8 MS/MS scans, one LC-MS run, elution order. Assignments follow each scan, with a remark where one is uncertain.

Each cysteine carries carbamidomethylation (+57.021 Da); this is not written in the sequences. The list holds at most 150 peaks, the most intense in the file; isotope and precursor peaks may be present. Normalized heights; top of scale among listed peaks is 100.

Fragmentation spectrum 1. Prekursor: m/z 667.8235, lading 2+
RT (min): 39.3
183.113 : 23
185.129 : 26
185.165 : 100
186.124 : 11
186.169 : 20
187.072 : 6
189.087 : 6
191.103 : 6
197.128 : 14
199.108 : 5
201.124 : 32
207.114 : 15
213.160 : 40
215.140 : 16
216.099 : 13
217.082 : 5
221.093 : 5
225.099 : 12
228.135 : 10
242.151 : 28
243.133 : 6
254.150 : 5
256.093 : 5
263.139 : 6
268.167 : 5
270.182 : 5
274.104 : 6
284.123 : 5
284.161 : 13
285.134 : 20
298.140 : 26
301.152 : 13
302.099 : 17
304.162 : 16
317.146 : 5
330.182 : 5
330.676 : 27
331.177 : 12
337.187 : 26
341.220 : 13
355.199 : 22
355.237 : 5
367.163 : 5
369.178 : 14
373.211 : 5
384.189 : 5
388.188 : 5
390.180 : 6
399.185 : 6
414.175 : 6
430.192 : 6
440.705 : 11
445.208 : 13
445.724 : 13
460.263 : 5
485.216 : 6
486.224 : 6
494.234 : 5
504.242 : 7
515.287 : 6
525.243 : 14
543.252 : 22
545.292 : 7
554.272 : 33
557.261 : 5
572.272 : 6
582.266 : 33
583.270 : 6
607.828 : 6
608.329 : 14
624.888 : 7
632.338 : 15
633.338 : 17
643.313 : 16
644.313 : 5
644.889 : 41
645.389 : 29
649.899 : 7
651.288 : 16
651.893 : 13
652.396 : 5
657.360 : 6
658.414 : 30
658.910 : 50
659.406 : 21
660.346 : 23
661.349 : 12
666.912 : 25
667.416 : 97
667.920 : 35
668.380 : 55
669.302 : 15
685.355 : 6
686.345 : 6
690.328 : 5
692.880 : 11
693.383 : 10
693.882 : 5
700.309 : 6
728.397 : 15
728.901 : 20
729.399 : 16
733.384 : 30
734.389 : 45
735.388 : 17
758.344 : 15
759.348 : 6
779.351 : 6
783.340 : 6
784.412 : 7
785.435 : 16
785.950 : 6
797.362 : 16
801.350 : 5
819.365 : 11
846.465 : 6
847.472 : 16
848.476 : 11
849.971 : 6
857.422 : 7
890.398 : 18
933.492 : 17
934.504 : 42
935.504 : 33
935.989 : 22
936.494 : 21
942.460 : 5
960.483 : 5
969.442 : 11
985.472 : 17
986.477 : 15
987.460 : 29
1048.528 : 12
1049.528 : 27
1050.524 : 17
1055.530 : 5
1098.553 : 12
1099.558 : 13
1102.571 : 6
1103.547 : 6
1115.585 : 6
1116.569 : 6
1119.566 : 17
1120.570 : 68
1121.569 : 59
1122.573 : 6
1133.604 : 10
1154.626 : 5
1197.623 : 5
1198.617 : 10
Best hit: ISFPAEFHSQTA
Match confidence: 90%
Backbone bonds with an ion: 7 of 11
Fragment assignments: b2+ (201.124) | y9+ (987.460) | b2-H2O+ (183.113) | y5+ (543.252) | y8+ (890.398) | y5-H2O+ (525.243) | y3-H2O+ (301.152) | y9-H2O+ (969.442) | y7+ (819.365) | y2+ (191.103) | y7-H2O+ (801.350) | y4-H2O+ (388.188) | b3-H2O+ (330.182) | y9++ (494.234) | y6+ (690.328)

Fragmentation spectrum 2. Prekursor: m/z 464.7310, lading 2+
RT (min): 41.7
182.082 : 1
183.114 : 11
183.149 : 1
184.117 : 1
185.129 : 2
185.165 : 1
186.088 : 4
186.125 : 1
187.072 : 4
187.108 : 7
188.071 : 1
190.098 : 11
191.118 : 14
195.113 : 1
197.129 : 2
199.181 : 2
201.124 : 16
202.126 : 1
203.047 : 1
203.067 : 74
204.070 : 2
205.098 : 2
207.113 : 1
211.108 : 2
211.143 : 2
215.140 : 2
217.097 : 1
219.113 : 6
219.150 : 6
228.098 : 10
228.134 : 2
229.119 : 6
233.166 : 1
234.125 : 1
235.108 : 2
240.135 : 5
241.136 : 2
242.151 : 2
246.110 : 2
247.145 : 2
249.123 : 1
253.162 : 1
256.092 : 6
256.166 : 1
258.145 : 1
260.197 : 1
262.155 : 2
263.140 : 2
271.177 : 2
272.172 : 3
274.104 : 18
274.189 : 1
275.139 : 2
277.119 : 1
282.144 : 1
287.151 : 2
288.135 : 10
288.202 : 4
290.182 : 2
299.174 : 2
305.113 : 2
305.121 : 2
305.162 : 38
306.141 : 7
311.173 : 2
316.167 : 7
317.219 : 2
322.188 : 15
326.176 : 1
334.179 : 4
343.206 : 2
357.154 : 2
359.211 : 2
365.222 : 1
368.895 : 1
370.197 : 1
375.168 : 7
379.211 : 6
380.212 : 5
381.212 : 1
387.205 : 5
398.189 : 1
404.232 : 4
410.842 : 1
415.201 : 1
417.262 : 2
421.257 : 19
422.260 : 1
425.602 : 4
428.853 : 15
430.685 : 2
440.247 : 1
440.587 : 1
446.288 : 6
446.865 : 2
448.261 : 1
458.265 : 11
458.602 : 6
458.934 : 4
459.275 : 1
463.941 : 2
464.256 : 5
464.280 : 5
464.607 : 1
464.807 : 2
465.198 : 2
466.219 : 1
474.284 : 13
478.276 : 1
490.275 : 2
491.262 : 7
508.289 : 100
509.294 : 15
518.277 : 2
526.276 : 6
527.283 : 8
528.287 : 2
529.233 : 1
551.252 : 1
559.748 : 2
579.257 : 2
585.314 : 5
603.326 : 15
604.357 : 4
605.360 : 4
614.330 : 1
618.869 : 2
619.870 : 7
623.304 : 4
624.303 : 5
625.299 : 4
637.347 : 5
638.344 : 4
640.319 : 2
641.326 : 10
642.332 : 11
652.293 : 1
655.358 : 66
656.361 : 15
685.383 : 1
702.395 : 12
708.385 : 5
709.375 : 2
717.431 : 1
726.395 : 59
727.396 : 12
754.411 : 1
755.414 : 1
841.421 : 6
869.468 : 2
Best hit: SDAFSVFR
Match confidence: 99%
Backbone bonds with an ion: 6 of 7
Fragment assignments: y4+ (508.289) | b2+ (203.067) | y5+ (655.358) | y6+ (726.395) | y2-NH3+ (305.162) | y3+ (421.257) | b3+ (274.104) | y5+ M+1 (656.361) | y2+ (322.188) | y4+ M+1 (509.294) | AF-CO internal (191.118) | y6+ M+1 (727.396) | FSV-H2O internal (316.167) | y4-NH3+ (491.262) | SV internal (187.108) | VF-CO internal (219.150) | b3-H2O+ (256.092) | AF internal (219.113) | y7+ (841.421) | y6-H2O+ (708.385) | y5-H2O+ (637.347) | FSV internal (334.179) | DA internal (187.072) | y3-NH3+ (404.232) | VF internal (247.145) | a3+ (246.110) | y6-NH3+ (709.375) | b2+ M+1 (204.070) | FS internal (235.108) | y4-H2O+ (490.275) | FS-CO internal (207.113) | y3+ M+1 (422.260) | FS-H2O internal (217.097)

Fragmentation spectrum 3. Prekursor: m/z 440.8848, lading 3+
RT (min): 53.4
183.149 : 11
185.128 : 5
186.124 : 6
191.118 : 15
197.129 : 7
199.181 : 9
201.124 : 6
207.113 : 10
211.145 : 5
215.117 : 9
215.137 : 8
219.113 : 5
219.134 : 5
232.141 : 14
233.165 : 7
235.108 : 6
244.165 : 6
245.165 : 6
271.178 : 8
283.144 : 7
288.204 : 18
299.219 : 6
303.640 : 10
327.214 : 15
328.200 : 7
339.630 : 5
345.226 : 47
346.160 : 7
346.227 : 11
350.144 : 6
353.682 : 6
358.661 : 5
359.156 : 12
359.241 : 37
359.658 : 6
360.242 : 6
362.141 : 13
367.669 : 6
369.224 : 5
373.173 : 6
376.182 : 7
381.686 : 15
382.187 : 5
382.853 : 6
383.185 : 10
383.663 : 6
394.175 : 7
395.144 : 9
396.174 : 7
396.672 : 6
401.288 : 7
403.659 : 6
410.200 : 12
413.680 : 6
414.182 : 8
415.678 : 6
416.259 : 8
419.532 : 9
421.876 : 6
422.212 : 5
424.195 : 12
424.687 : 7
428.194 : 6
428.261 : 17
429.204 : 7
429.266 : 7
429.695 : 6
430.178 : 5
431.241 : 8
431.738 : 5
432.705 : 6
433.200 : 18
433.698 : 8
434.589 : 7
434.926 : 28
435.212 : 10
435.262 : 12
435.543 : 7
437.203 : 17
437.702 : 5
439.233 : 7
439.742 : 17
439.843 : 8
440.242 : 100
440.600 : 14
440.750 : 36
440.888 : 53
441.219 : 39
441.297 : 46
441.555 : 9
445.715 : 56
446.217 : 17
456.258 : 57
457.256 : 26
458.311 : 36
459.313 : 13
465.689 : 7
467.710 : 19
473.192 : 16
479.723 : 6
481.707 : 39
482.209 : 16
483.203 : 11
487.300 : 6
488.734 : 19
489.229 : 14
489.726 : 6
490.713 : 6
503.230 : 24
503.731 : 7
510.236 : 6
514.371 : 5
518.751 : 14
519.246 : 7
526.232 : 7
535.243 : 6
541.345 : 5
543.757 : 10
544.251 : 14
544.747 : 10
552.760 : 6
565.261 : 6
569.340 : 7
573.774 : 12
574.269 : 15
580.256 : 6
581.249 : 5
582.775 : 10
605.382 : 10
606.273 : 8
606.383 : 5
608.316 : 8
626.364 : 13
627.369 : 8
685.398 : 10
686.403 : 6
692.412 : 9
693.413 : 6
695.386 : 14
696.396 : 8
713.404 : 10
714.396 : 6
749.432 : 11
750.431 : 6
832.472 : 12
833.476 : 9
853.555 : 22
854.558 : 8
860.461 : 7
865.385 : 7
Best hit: GVQPIAWGDALR and a calcium ion in place of two protons (+37.947 Da), position not fixed by the fragments
Match confidence: 35%
Close rivals: none of these 65%
Fragment assignments: precursor+++ (440.888) | precursor+++ M+1 (441.219) | y3+ (359.241) | y2+ (288.204) | y10-NH3++ (574.269) | y9++ (518.751) | y10-H2O++ (573.774) | precursor-NH3+++ (435.212) | y10++ (582.775) | precursor+++ M+2 (441.555) | y2-NH3+ (271.178) | precursor-NH3+++ M+1 (435.543) | y7++ (413.680) | y9-NH3++ (510.236) | y11+++ (421.876) | y3+ M+1 (360.242) | y11+++ M+1 (422.212)

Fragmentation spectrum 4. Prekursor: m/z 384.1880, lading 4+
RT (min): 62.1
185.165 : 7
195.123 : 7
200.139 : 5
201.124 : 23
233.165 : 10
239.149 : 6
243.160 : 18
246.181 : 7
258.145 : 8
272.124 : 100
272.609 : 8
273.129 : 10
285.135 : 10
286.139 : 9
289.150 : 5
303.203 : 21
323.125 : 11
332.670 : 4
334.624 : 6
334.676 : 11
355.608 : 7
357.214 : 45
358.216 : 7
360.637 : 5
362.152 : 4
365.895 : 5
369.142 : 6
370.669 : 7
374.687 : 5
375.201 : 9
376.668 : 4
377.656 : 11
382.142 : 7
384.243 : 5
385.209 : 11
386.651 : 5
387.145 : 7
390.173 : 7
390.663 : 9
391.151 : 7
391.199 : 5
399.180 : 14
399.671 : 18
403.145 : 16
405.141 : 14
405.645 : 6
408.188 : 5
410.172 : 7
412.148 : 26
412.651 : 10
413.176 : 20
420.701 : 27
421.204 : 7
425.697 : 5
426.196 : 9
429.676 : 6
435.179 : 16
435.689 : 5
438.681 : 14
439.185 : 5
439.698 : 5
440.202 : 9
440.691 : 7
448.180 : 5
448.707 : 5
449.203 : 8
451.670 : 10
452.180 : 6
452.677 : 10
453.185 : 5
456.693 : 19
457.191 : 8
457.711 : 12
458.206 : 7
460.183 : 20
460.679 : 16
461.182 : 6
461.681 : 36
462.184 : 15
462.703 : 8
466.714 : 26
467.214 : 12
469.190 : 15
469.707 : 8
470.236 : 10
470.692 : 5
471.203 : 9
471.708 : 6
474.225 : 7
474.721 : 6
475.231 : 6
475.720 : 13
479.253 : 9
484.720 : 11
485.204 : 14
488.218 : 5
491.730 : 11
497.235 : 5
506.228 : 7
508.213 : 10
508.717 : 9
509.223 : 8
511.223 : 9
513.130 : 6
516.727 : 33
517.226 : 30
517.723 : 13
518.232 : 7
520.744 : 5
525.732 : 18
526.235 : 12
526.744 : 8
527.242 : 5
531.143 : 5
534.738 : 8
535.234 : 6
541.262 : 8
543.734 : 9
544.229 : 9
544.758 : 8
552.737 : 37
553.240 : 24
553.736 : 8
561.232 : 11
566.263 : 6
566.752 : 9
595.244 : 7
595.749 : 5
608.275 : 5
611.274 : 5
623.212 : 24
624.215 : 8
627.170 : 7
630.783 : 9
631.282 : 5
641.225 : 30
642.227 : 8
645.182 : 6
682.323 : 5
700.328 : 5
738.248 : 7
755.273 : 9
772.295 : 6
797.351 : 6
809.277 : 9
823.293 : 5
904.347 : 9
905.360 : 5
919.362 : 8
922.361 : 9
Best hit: VGDIVIFNDGYGVK plus a calcium ion in place of two protons (+37.947 Da), site not determined
Match confidence: 40%
Close rivals: none of these 60%
Fragment assignments: b3+ (272.124) | y9-H2O++ (516.727) | y9-H2O++ M+1 (517.226) | y3+ (303.203) | y8-H2O++ (460.183) | y9++ (525.732) | y8-NH3++ (460.679) | y8++ (469.190) | y9-H2O++ M+2 (517.723) | y9++ M+1 (526.235) | GDIV internal (385.209) | b3+ M+1 (273.129) | GDI internal (286.139) | y10-NH3++ (566.752) | IFN internal (375.201) | y8-H2O+ (919.362) | y7-NH3++ (387.145) | y2+ (246.181) | y7-H2O+ (772.295) | y10-H2O++ (566.263) | y8-NH3++ M+1 (461.182) | y7-H2O++ (386.651)

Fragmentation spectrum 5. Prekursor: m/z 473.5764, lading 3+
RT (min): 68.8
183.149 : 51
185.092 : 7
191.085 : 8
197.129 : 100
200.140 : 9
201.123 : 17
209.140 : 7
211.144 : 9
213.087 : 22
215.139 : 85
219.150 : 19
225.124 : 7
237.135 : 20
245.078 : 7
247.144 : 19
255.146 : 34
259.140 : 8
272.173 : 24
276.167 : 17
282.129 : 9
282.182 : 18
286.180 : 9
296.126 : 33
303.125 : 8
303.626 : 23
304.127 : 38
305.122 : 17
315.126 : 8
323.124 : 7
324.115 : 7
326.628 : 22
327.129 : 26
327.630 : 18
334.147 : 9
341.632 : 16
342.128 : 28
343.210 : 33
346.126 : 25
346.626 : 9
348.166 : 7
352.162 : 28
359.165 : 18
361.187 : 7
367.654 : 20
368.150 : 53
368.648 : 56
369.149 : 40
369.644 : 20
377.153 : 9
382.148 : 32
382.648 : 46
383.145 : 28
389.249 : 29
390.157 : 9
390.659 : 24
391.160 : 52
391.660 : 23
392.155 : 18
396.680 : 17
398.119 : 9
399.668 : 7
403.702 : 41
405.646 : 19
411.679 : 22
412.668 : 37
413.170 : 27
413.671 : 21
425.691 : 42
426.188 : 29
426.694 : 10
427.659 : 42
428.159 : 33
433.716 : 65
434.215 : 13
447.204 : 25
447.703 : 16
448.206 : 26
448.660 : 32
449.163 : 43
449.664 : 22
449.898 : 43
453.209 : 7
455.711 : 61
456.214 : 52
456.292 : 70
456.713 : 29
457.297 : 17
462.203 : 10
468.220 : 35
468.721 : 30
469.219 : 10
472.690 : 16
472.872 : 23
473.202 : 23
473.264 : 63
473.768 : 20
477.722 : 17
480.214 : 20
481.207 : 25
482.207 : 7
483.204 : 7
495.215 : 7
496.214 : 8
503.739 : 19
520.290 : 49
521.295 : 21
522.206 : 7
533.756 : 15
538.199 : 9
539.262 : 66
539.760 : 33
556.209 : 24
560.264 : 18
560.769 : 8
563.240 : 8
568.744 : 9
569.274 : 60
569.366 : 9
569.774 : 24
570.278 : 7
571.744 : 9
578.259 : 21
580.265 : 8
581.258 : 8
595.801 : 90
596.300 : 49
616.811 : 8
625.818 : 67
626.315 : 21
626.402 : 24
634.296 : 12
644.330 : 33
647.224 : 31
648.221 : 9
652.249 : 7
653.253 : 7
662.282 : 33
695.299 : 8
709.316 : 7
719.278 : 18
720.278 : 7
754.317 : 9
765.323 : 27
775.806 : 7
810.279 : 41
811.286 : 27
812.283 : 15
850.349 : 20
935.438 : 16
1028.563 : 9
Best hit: none found

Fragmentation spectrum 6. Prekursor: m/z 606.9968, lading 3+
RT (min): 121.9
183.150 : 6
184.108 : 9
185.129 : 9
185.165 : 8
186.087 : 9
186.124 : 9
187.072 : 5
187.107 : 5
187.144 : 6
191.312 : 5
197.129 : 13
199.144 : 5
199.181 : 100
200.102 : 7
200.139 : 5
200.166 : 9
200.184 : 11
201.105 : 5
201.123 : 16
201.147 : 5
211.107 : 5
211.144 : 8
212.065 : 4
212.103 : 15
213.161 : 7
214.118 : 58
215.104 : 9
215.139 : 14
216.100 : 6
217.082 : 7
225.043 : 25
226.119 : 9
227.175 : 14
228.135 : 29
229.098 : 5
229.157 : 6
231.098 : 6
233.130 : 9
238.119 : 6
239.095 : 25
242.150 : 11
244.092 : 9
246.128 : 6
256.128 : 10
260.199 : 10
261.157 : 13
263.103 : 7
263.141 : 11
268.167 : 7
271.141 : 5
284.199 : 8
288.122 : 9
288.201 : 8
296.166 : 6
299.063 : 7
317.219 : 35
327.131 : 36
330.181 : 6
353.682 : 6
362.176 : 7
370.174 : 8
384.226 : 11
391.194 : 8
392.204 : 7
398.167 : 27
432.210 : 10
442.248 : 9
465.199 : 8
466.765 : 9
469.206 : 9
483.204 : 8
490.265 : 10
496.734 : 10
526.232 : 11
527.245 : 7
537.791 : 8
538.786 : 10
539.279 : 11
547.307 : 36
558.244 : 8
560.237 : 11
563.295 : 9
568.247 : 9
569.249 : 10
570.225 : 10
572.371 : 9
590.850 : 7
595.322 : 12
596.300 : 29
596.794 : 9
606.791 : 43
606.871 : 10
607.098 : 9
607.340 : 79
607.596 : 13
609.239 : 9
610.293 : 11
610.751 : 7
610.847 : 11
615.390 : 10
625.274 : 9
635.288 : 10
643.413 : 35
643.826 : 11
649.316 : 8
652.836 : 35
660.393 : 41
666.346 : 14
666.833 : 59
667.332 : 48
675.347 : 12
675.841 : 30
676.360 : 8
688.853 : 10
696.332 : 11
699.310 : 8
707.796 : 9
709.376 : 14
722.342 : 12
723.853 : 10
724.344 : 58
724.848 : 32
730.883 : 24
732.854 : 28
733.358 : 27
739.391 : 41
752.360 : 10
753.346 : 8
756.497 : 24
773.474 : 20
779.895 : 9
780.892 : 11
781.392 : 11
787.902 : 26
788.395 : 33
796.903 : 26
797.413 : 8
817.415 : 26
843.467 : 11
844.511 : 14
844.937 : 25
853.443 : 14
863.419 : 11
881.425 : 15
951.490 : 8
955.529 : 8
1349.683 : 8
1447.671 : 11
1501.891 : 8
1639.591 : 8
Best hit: IIDGAELLIPMAGLINK + a calcium ion in place of two protons (+37.947 Da) (site open)
Match confidence: 35%
Close rivals: none of these 65%
Fragment assignments: a2+ (199.181) | y14++ (739.391) | y15-NH3++ (788.395) | y15++ (796.903) | y15-H2O++ (787.902) | y16-NH3++ (844.937) | y14-NH3++ (730.883) | y12-H2O++ (666.346) | b2+ (227.175) | y16++ (853.443) | y2+ (261.157) | b8+ (863.419) | y8+ (843.467) | AGL internal (242.150) | y6+ (615.390) | DGA internal (244.092) | AE[+37.9469]LL internal (465.199) | GLI internal (284.199)

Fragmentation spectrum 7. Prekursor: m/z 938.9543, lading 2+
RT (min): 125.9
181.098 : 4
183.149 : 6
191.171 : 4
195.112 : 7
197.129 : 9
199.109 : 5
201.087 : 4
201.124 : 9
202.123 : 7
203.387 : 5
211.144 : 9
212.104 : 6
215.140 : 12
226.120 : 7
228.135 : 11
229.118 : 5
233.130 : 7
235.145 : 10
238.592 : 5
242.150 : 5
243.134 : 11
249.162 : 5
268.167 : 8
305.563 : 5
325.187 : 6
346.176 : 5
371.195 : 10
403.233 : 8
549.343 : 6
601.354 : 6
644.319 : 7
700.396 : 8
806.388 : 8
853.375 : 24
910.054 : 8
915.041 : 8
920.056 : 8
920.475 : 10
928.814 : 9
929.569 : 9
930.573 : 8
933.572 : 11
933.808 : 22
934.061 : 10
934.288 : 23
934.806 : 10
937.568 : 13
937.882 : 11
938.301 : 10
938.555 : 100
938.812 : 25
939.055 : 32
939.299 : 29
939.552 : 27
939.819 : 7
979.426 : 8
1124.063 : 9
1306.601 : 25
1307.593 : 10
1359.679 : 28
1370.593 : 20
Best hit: LEQM[+15.9949]PVNEYLDLYVI plus a sodium ion in place of a proton (+21.982 Da), site not determined
Match confidence: 40%
Close rivals: none of these 60%
Fragment assignments: y11+ (1359.679) | b11-CH4SO+ (1306.601) | b11+ (1370.593) | a2+ (215.140) | b2+ (243.134) | b3+ (371.195) | y7+ (920.475)

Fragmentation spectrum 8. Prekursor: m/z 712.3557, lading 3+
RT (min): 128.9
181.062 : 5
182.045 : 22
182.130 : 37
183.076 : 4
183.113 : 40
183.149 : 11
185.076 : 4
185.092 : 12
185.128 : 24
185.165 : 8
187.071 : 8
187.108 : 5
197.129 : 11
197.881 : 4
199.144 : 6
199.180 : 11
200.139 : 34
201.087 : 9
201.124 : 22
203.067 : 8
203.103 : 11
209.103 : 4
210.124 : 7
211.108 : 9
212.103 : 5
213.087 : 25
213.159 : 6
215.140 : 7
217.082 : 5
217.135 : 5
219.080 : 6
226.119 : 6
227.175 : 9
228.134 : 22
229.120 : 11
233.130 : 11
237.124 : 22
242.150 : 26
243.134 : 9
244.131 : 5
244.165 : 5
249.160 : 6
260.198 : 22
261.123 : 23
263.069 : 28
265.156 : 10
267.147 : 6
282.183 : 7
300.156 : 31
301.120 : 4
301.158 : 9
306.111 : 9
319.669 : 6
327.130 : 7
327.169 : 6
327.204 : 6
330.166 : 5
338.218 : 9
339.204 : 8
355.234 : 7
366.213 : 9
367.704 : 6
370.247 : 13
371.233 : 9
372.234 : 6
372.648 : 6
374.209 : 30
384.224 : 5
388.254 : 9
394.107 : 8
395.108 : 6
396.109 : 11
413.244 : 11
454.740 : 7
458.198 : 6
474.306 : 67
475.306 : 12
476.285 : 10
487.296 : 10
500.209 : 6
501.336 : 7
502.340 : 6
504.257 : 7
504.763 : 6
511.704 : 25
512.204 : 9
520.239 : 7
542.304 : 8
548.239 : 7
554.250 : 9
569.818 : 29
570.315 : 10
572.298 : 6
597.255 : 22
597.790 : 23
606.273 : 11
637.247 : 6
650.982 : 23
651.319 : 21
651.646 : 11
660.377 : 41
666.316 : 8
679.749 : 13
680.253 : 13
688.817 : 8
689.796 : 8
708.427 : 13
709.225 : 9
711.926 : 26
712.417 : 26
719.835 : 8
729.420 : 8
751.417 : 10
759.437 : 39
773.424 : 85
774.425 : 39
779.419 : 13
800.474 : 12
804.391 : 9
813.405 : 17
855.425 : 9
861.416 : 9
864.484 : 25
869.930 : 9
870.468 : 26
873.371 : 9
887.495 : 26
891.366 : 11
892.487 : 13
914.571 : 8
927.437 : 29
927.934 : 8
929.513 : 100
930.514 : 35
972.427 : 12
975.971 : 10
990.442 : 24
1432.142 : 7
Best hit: IAPDLSEEELIQVADSLVR with a calcium ion in place of two protons (+37.947 Da); the site is not settled
Match confidence: 40%
Close rivals: none of these 60%
Fragment assignments: y4+ (474.306) | y6+ (660.377) | y7+ (759.437) | y16++ (927.437) | y8+ (887.495) | y8-NH3+ (870.468) | b2+ (185.128) | y17+++ (650.982) | y17+++ M+1 (651.319) | y14++ (813.405) | y3-NH3+ (370.247) | y4+ M+1 (475.306) | y17++ (975.971) | y15-NH3++ (861.416) | y15++ (869.930) | b8+ (855.425) | y14-H2O++ (804.391) | y16++ M+1 (927.934) | b3+ (282.183) | y5-NH3+ (572.298)

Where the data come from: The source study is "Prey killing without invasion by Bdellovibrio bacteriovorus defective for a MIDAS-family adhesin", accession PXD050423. Proteomics of empty E. coli prey bdelloplasts left after predation by a Bdellovibrio bacteriovorus mutant lacking the MIDAS adhesin gene bd0875. The aim was to show that predator proteins secreted during failed invasion remain in the dead prey. A single enriched sample was analysed. Conditions of this sample: organism: Escherichia coli prey with Bdellovibrio bacteriovorus predator; strain: B. bacteriovorus HD100 Δbd0875 on E. coli S17-1; material: empty bdelloplasts enriched by Percoll gradient; genotype: predator deletion of bd0875 (MIDAS adhesin). For digestion, trypsin was used. Mass spectrometer Q Exactive, fragmentation HCD.